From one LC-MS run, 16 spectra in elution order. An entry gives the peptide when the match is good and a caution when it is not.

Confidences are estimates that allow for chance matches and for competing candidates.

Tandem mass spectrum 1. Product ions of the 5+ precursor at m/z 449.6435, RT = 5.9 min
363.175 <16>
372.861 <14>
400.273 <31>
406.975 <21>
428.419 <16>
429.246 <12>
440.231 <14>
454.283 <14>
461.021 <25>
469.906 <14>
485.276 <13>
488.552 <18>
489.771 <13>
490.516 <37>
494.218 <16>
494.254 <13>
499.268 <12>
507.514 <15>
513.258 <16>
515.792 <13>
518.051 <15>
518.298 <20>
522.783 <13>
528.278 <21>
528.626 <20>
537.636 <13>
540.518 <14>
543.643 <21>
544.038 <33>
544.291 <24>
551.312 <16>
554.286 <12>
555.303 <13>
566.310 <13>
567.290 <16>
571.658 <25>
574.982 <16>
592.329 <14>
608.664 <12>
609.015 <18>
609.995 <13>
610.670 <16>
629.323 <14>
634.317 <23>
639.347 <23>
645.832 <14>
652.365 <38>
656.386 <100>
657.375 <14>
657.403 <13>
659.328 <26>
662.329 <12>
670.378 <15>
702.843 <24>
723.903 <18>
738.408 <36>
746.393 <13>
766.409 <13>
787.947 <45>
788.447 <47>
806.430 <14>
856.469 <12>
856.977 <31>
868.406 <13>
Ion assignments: y3 +PRK (400.273), y5 +QQ (656.386), y12^2+ (738.408), y13^2+ +V (787.947), y14^2+ +H (856.469), y16^3+ +DK (652.365), y5-NH3 (639.347), y13^2+ M+1 (788.447)
Interpretation: ASMDKHVSPRTQHIQQPRK - probable
Mods: none; Precursor mass error: +4.7 ppm; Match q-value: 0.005

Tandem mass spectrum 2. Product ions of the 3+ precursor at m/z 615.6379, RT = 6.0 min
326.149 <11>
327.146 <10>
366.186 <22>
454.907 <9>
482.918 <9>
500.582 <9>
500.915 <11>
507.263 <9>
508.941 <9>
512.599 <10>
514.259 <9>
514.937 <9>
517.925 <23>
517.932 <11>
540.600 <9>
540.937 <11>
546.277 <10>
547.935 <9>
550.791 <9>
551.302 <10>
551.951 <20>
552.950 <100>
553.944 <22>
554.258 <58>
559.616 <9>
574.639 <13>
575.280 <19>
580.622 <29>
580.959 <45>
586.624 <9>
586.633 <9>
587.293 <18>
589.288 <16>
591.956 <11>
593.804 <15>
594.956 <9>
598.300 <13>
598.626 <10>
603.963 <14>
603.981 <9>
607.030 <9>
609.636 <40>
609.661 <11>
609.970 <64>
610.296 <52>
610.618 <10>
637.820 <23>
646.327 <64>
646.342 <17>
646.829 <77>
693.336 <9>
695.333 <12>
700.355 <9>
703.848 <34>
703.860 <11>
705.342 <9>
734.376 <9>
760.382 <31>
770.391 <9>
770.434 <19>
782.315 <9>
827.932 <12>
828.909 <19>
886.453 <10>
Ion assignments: y11^2+ (646.327), y13^2+ +LD (760.382), y14^2+ +H (828.909), y15^3+ +T (586.624), b3 +STH (326.149), b5 +LD (554.258), b10^2+ (598.300), y12-NH3^2+ (695.333), b12-H2O^2+ (703.860), precursor-H2O^3+ (609.636), int PERKMK (770.434), precursor-H2O^3+ M+1 (609.970), y11^2+ M+1 (646.829)
Interpretation: STHLDPERKMKTNNSS - probable
Mods: none; Precursor mass error: +3.9 ppm; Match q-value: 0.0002

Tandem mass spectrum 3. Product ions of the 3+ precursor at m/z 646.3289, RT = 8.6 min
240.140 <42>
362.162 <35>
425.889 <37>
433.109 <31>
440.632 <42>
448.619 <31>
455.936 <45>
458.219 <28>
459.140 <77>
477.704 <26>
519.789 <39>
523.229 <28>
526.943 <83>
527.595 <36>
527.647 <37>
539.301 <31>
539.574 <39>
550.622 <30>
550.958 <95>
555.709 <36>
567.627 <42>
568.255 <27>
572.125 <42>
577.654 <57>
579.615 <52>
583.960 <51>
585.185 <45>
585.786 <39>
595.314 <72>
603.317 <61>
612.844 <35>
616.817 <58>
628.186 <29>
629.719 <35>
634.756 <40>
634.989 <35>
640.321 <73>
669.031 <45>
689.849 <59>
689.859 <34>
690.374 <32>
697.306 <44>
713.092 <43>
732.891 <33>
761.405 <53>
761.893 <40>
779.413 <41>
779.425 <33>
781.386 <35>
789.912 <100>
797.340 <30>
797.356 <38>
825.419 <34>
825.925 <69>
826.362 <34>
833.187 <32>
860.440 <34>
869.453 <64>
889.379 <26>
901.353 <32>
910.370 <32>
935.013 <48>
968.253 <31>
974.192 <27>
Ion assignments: y13^2+ (732.891), y14^2+ +G (761.405), y15^2+ +G (789.912), y16^2+ +A (825.419), y16^3+ (550.622), y15-NH3^2+ (781.386), y17-NH3^2+ (860.440), precursor-H2O^3+ (640.321)
Interpretation: [+42.0106]-SASAGGSHQPSQSRAIPTR - uncertain

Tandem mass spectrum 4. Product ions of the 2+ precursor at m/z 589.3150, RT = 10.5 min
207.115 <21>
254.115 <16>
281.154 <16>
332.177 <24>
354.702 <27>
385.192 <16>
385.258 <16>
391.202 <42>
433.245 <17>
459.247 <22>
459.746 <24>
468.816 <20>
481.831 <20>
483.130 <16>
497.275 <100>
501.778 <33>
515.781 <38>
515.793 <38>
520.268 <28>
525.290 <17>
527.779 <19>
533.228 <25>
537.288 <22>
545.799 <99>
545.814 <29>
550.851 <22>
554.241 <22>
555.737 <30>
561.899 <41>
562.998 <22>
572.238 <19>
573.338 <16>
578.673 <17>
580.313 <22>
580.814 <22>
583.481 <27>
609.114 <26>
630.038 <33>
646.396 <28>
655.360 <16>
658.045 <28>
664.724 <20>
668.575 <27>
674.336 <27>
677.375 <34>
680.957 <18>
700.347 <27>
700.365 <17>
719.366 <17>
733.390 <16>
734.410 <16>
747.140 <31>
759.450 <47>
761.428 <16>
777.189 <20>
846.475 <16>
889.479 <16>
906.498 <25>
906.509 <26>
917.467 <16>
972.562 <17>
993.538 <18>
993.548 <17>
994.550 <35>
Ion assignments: y3 +ALE (332.177), y7 (759.450), y8 +F (906.509), y9 +S (993.538), y9^2+ (497.275), y10^2+ +P (545.799), b5 (533.228), b9 (917.467), b9^2+ (459.247), b10^2+ +L (515.793), y8-NH3 (889.479), y10-NH3^2+ (537.288), b3-H2O (254.115), b6-H2O (572.238), b7-H2O (700.347), precursor-H2O^2+ (580.313), int GKKA (385.258), b9^2+ M+1 (459.746), precursor-H2O^2+ M+1 (580.814)
Interpretation: SPSFNGKKALE - secure
Mods: none; Precursor mass error: +1.3 ppm; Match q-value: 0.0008

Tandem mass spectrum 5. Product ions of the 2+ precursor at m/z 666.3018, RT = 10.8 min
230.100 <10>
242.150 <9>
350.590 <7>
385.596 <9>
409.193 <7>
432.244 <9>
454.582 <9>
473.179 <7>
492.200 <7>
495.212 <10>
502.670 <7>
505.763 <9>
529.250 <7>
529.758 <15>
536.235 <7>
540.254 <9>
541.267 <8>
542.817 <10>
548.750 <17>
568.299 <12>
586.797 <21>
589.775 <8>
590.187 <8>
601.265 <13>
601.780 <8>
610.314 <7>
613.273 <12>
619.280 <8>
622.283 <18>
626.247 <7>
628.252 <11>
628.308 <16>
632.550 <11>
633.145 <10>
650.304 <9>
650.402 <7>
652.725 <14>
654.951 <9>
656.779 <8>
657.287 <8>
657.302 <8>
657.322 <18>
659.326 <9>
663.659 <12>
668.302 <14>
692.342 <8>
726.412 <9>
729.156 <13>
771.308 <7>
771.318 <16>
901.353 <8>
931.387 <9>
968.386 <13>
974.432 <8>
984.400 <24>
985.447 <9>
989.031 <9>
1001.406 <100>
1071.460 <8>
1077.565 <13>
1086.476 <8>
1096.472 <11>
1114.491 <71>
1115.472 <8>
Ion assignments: y4 (432.244), b5 (541.267), b7 +DD (771.318), b9 +ET (1001.406), b10 +I (1114.491), b9-H2O^2+ (492.200), b10-H2O (1096.472), b10-H2O^2+ (548.750), b11-NH3^2+ (613.273), precursor-H2O^2+ (657.302)
Interpretation: KGPEEDDETIQA - probable
Mods: none; Precursor mass error: +0.1 ppm; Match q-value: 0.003

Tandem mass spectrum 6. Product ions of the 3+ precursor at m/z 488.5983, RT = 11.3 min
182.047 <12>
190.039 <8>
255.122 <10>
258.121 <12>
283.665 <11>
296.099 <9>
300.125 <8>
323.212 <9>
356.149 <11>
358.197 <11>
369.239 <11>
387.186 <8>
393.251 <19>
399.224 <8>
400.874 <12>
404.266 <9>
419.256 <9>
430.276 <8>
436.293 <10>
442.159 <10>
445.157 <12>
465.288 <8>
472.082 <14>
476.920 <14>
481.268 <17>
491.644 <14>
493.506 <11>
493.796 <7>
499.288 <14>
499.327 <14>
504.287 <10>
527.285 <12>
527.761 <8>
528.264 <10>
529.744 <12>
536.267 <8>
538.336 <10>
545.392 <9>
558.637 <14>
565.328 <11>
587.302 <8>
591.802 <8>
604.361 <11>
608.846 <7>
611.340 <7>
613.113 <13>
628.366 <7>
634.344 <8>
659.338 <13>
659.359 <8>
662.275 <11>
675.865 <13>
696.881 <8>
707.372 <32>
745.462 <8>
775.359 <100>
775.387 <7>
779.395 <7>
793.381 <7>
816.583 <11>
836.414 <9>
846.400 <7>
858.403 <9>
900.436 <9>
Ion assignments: y3 +FVK (393.251), y6 +GEQ (707.372), y7 +E (836.414), b4 (499.327), b5 +E (628.366), b9^2+ (536.267), b11^2+ +FV (659.338), b5-NH3 (611.340), b9-NH3^2+ (527.761), b9-NH3^2+ M+1 (528.264)
Interpretation: KKLEEEGEQFVK - probable
Mods: none; Precursor mass error: +4.3 ppm; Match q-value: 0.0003

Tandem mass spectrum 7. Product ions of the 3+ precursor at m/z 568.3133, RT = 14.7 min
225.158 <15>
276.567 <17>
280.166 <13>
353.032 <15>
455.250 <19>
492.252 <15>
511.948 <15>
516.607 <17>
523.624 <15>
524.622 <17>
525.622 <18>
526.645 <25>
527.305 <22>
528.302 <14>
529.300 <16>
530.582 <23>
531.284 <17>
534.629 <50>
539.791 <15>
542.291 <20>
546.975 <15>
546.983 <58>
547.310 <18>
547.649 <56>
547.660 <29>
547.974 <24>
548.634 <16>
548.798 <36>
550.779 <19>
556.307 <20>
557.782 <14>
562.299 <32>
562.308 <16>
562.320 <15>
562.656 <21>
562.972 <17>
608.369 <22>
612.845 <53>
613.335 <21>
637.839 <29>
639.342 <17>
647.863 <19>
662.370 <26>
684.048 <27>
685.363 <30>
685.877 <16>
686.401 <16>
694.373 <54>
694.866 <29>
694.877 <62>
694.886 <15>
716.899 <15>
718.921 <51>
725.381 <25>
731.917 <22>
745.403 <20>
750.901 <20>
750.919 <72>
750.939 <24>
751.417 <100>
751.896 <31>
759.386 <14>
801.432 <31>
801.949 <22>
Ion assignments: y8^2+ (548.798), y9^2+ +K (612.845), y10^2+ +Y (694.373), y11^2+ +I (750.919), y12^2+ +T (801.432), y12^3+ (534.629), y8-H2O^2+ (539.791), y10-H2O^2+ (685.363), y11-CH4SO^2+ (718.921), precursor-CH4SO^3+ (546.983), precursor-H2O^3+ (562.308), y10^2+ M+1 (694.877), y11^2+ M+1 (751.417)
Interpretation: TTIYKEFEKRKM[+15.9949]L - probable
Mods: oxidation on M12; Precursor mass error: +3.3 ppm; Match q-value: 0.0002

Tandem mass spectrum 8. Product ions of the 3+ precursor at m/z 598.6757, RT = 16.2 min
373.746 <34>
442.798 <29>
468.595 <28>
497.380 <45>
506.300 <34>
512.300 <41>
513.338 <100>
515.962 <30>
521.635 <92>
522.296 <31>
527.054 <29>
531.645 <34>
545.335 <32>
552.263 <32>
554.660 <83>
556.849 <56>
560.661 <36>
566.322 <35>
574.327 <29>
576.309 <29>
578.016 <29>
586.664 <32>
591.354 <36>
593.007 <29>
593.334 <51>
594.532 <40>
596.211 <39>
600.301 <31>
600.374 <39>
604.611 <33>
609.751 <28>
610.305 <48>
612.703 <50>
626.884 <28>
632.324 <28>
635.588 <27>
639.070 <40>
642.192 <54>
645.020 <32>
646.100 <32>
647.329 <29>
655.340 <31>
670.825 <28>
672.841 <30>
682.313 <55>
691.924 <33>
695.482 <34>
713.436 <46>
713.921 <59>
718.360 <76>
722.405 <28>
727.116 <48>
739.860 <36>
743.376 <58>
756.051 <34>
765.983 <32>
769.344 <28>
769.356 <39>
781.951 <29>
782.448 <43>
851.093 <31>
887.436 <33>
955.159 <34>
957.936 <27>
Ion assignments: y6 (682.313), y7 +S (769.344), b9^2+ (513.338), b10^2+ +S (556.849), b11^2+ +S (600.374), b14^2+ +PEH (781.951), b11-H2O^2+ (591.354), precursor-NH3^3+ (593.007), b14^2+ M+1 (782.448)
Interpretation: ARPKIKAFLSSPEHVN - probable
Mods: none; Precursor mass error: +5.8 ppm; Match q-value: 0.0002

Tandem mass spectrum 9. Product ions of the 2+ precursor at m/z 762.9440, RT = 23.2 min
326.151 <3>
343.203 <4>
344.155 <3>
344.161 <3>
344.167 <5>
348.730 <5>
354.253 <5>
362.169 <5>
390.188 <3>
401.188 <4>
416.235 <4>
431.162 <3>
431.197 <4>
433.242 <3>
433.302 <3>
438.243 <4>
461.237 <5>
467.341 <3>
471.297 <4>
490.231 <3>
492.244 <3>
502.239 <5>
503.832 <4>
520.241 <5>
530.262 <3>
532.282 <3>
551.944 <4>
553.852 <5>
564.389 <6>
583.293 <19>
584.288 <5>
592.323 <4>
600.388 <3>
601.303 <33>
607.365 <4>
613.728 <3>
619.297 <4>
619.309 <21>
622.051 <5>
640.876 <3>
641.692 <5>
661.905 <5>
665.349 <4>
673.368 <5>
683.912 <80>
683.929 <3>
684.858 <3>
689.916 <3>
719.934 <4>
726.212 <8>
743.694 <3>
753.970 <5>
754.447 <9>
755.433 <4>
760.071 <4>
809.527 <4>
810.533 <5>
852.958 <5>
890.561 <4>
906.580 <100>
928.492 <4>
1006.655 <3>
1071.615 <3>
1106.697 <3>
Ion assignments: y3 +PVQ (343.203), y4 +K (471.297), y7 +LPK (809.527), y8 +P (906.580), y10 +TV (1106.697), y10^2+ (553.852), y12^2+ +PY (683.912), b5 (520.241), b6 +V (619.309), b13^2+ (689.916), b4-H2O (401.188), b6-H2O (601.303), a5 (492.244), int PYT-H2O (344.161), int PKK (354.253), int PYT (362.169), int PYTV (461.237), int PLPKK (564.389)
Interpretation: SAPYTVPLPKKPVQ - secure
Mods: none; Precursor mass error: +1.5 ppm; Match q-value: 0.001

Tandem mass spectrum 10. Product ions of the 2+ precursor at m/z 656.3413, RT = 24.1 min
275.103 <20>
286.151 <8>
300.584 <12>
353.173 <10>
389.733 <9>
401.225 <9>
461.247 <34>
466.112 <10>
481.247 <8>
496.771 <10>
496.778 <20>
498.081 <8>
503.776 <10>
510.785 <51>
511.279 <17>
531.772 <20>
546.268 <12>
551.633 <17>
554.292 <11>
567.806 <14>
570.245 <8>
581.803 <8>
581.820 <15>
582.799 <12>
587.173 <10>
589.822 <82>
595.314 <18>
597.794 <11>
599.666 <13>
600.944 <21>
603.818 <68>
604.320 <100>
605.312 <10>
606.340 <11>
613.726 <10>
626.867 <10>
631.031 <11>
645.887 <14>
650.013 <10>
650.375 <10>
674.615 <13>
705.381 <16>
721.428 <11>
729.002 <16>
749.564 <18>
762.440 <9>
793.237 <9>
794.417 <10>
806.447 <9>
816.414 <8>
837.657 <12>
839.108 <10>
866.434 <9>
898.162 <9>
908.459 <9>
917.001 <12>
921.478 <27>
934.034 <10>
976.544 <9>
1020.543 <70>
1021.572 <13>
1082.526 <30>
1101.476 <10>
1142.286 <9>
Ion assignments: y9 (1082.526), b5 (606.340), b7 +SL (806.447), b8 +D (921.478), b8^2+ (461.247), b9 +V (1020.543), b9^2+ (510.785), b10^2+ +W (603.818), b10-NH3^2+ (595.314), b10^2+ M+1 (604.320)
Interpretation: TKGRYSLDVWS - secure
Mods: none; Precursor mass error: +4.7 ppm; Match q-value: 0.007

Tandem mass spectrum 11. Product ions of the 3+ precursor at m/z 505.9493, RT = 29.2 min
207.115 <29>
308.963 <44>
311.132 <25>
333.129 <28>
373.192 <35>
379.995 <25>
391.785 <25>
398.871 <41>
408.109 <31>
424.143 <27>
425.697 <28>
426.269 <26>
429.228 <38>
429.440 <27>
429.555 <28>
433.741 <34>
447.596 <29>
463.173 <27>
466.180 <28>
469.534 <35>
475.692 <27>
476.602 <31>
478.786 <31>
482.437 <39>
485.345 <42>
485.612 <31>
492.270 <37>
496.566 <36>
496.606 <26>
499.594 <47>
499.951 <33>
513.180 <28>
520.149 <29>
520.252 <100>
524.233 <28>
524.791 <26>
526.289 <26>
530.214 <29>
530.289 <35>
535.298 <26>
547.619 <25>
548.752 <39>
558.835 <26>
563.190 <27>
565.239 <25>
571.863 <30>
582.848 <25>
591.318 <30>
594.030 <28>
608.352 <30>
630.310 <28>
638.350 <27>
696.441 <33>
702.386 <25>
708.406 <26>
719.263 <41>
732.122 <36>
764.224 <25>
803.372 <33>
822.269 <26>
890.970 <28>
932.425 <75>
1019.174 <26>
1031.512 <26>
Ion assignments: y4 (485.345), b4 (520.252), b7 +PWE (932.425)
Interpretation: RSEFPWEVPKKL - probable
Mods: none; Precursor mass error: +1.0 ppm; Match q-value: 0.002

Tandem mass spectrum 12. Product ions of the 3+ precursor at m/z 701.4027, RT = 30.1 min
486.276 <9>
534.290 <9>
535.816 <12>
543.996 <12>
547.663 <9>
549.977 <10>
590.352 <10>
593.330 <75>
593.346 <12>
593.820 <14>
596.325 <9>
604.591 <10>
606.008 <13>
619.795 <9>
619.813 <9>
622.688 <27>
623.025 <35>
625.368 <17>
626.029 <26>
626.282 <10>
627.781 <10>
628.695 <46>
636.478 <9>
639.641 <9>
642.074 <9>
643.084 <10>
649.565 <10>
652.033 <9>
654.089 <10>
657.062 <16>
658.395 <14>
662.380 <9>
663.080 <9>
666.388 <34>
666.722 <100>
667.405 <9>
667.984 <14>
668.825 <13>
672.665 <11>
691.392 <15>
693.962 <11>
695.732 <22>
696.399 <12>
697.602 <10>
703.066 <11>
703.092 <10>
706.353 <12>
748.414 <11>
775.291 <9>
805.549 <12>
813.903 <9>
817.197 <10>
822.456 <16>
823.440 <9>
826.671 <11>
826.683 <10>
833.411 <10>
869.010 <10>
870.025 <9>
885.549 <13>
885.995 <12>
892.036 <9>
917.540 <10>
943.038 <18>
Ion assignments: y15^2+ (869.010), y16^3+ +H (625.368), b9^2+ (535.816), b10^2+ +D (593.330), b12^2+ +PV (691.392), b13^2+ +N (748.414), b15^2+ +FK (885.995), y5-NH3 (590.352), precursor-NH3^3+ (695.732)
Interpretation: DLHAHKLRVDPVNFKLLS - probable
Mods: none; Precursor mass error: +3.1 ppm; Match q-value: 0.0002

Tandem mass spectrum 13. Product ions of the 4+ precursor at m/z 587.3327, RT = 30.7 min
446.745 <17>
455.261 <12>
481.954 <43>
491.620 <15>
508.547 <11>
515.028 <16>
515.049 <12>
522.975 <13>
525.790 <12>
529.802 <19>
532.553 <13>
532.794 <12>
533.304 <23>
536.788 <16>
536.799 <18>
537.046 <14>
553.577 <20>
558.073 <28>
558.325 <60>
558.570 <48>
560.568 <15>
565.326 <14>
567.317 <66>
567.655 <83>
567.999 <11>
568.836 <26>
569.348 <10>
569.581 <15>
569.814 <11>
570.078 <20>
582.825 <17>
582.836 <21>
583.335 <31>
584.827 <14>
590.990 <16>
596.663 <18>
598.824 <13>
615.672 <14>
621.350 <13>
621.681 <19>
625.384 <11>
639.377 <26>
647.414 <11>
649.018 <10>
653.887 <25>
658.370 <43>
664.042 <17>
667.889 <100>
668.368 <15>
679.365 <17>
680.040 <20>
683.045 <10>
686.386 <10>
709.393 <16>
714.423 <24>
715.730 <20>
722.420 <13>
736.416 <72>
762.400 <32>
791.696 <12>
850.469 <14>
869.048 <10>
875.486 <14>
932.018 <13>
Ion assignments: y8 (762.400), y9 +I (875.486), b8^2+ (455.261), b10^2+ +VG (533.304), b11^2+ +V (582.836), b12^2+ +L (639.377), b13^2+ +G (667.889), b14^2+ +H (736.416), b16^2+ +ID (850.469), b16^3+ (567.317), b5-NH3 (565.326), b6-NH3 (679.365), b8-NH3^2+ (446.745), precursor-H2O^4+ (582.825), b16^3+ M+1 (567.655)
Interpretation: [+42.0106]-AGRRVNVNVGVLGHIDSGKTALA - probable
Mods: acetylation on the N-terminus; Precursor mass error: +3.8 ppm; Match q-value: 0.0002

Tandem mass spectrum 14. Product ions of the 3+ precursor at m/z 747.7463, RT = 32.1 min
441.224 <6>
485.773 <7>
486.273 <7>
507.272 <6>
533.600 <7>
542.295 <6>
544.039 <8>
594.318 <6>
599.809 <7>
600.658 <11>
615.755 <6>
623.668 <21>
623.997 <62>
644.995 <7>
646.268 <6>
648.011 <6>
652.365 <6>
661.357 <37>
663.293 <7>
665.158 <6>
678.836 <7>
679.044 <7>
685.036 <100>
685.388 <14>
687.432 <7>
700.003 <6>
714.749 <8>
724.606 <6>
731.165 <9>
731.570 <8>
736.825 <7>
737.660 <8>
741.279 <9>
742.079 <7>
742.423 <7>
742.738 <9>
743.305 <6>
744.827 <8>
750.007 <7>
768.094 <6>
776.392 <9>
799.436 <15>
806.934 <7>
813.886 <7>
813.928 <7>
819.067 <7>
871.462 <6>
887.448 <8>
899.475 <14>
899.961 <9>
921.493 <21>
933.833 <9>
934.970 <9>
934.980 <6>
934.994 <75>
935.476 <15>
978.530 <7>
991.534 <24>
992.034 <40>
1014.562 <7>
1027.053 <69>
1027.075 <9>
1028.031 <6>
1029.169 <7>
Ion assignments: b18^2+ (899.475), b19^2+ +A (934.994), b20^2+ +I (991.534), b21^2+ +A (1027.053), b20^2+ M+1 (992.034)
Interpretation: SVQKALDLDPSKTNVSGGAIALG - probable
Mods: none; Precursor mass error: +7.1 ppm; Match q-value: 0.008

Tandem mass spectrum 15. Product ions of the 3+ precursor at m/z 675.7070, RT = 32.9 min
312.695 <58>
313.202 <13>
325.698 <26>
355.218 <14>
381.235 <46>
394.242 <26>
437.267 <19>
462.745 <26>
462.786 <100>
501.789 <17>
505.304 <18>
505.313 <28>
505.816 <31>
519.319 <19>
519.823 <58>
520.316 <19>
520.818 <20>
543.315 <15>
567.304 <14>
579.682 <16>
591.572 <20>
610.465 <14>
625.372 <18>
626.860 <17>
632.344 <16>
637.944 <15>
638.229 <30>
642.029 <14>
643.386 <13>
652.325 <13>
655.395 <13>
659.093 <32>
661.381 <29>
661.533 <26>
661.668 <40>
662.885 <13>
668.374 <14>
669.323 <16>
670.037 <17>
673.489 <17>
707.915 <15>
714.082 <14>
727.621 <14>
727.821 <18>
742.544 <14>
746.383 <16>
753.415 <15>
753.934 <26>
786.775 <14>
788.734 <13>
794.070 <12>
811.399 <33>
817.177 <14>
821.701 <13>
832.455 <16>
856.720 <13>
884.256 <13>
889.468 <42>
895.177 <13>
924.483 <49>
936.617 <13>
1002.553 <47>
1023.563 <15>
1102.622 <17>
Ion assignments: y5 (632.344), y7 +SL (832.455), y8 +G (889.468), y9 +L (1002.553), y9^2+ (501.789), y12^2+ +ALV (643.386), b6 (669.323), b8 +AA (811.399), b9 +L (924.483), b9^2+ (462.745), b10 +V (1023.563), precursor-NH3^3+ (670.037)
Interpretation: [-17.0265]-QEAKTQAALVLGSLEARKE - probable
Mods: cyclisation to pyroglutamate on the N-terminus; Precursor mass error: +4.4 ppm; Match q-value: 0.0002

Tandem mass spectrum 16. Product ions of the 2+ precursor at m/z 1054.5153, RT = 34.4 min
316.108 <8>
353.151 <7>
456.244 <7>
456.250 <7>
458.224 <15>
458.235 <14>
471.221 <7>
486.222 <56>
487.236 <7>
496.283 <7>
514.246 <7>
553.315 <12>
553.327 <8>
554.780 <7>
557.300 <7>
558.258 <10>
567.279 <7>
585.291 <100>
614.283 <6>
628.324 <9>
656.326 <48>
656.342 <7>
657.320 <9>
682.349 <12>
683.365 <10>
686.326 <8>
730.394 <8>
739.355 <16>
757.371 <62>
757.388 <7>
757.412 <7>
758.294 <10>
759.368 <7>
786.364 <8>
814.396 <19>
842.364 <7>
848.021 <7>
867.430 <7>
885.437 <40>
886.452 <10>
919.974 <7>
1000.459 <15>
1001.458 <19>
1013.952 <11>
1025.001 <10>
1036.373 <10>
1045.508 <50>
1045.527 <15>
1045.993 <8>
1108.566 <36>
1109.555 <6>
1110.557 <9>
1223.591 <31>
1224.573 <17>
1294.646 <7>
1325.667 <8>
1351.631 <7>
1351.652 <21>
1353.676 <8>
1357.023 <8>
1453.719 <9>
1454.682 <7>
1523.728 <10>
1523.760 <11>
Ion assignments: y5 (496.283), y6 +G (553.315), y7 +E (682.349), y11 (1108.566), y11^2+ (554.780), y12 +D (1223.591), y13 +A (1294.646), y14 +G (1351.652), y16 +AT (1523.728), b5 (486.222), b6 +V (585.291), b7 +A (656.326), b8 +T (757.371), b9 +G (814.396), b10 +A (885.437), b11 +D (1000.459), b6-H2O (567.279), b8-H2O (739.355), b10-H2O (867.430), a5 (458.224), precursor-H2O^2+ (1045.508), precursor-NH3^2+ (1045.993)
Interpretation: AAEDVVATGADPSELEGGGLLH - probable
Mods: none; Precursor mass error: +4.3 ppm; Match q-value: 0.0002

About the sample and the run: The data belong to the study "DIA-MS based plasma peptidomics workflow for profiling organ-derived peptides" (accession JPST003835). Material from Mus musculus was analysed. Recorded for this sample: material: liver; extract: endogenous peptide extract. The peptides were measured without protease digestion. Mass spectrometer used: timsTOF HT.